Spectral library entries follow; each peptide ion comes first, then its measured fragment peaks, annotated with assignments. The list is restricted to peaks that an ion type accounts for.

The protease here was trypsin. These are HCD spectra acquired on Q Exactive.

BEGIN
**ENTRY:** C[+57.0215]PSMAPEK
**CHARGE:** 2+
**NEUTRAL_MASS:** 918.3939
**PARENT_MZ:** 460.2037
# peak_mz  intensity  assignment
102.055  510  Imm-E
129.103  937  y1-18
130.087  655  y1-17
133.043  602  a1
147.113  890  y1
258.144  291  y2-18
276.155  230  y2
355.200  507  y3-18
373.209  999  y3
444.242  332  y4
451.196  424  p-18^2
575.286  313  y5
662.319  659  y6
759.372  407  y7
END
Certainty: very high, 99%

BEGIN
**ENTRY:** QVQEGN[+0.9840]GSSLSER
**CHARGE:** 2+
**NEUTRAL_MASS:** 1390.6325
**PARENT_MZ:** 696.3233
# peak_mz  intensity  assignment
101.071  338  a1
175.119  154  y1
200.140  620  a2
210.124  214  b2-18
211.108  172  b2-17
228.135  349  b2
230.112  43  int. QE-28
240.096  43  int. QE-18
258.109  194  int. QE
304.163  52  y2
315.131  66  int. QEG
338.183  134  b3-18
339.166  412  b3-17
356.194  119  b3
391.194  236  y3
454.207  24  y9^2
467.226  86  b4-18
468.214  91  b4-17
504.280  81  y4
524.249  24  b5-18
525.227  32  b5-17
542.253  24  b5
573.756  220  y11-18^2
582.761  44  y11^2
591.311  177  y5
639.275  87  b6-18
687.319  908  p-18^2
735.364  540  y7
832.379  59  y8-18
850.390  374  y8
907.412  999  y9
1018.447  124  y10-18
1036.455  672  y10
1146.499  81  y11-18
1147.490  247  y11-17
1164.514  559  y11
END
Certainty: very high, 99%

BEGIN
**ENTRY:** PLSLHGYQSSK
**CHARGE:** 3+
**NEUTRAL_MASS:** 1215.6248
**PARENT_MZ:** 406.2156
# peak_mz  intensity  assignment
101.072  69  Imm-Q
110.072  999  Imm-H
129.103  447  y1-18
130.087  324  y1-17
136.076  285  Imm-Y
147.113  439  y1
183.150  220  a2
211.144  80  b2
234.145  62  y2
274.663  79  b5^2
298.178  75  b3
303.176  80  b6^2
321.180  88  y3
403.694  215  y7^2
460.238  51  y8^2
503.753  130  y9^2
560.296  156  y10^2
669.321  301  y6
806.382  109  y7
END
Certainty: very high, 99%